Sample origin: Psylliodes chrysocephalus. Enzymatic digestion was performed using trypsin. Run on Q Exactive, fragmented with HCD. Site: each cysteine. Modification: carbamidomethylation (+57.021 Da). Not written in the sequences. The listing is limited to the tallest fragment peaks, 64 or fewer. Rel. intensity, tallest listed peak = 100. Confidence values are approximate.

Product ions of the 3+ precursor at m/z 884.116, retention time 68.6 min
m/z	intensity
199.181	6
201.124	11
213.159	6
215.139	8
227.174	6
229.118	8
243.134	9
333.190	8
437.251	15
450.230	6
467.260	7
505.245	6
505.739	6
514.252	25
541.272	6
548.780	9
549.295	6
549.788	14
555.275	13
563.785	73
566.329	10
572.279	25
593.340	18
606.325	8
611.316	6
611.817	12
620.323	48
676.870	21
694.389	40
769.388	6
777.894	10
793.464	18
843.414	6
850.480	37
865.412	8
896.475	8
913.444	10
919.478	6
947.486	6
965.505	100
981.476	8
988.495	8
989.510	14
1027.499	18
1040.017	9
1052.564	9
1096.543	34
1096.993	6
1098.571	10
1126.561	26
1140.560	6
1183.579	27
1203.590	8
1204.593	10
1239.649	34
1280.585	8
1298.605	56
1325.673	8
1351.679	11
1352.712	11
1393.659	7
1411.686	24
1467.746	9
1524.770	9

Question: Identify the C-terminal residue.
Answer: R = arginine.

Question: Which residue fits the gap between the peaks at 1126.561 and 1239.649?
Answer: The spacing comes out at 113.088. That corresponds to leucine or isoleucine (L/I), residue mass 113.084.

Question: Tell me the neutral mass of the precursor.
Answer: 2649.326 Da. Working: subtract the proton mass 1.00728 from the m/z, then multiply by 3.

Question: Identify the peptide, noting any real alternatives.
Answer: GTEQRPPFNVLIDSMN(deam)GVTGVYVR, probability 0.99

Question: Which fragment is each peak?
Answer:
  199.18 internal LI-CO
  201.12 internal VT
  213.16 internal VL
  227.17 internal LI
  229.12 internal ID
  437.25 y3
  505.25 b9-H2O++
  505.74 b9-NH3++
  514.25 b9++
  548.78 y10++
  555.28 b10-NH3++
  563.79 b10++
  572.28 b5
  593.34 y5
  611.32 b11-H2O++
  611.82 b11-NH3++
  620.32 b11++
  676.87 b12++
  694.39 y6
  769.39 b14-NH3++
  777.89 b14++
  793.46 y7
  843.41 b15++
  850.48 y8
  913.44 b8
  947.49 y9-H2O
  965.51 y9
  1027.50 b9
  1096.54 y10
  1098.57 a10
  1126.56 b10
  1183.58 y11
  1239.65 b11
  1280.59 y12-H2O
  1298.61 y12
  1325.67 p++
  1411.69 y13
  1467.75 b13
  1524.77 y14

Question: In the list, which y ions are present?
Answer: y3, y5, y6, y7, y8, y9, y10, y11, y12, y13 and y14.

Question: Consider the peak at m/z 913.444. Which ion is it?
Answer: You are looking at b8 at m/z 913.444, which corresponds to the first 8 residues (GTEQRPPF), charge 1+.

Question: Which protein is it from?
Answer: phosphoglucomutase (alpha-D-glucose-1,6-bisphosphate-dependent) (PSYICH_LOCUS15297, A0A9P0GIZ6), residues 213 to 236.